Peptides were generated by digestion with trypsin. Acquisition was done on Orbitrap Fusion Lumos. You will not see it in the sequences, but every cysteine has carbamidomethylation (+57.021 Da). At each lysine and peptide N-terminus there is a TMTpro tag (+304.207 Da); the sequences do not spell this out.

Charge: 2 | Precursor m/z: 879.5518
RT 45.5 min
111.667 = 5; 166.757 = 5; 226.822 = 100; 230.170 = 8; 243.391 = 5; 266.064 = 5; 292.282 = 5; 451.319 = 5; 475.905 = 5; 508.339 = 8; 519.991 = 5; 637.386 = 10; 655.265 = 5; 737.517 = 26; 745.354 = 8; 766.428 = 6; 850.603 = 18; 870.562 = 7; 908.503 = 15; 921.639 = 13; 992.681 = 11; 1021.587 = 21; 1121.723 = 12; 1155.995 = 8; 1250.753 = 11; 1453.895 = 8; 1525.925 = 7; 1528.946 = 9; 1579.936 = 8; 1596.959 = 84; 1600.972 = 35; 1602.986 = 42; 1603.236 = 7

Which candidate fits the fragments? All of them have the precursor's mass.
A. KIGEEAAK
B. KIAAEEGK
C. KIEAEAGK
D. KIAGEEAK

B fits best.

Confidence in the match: 0.99
Matched peaks: 451.319 = y1, 508.339 = y2, 637.386 = y3, 737.517 = b1, 766.428 = y4, 850.603 = b2, 908.503 = y6, 921.639 = b3, 992.681 = b4, 1021.587 = y7, 1121.723 = b5, 1250.753 = b6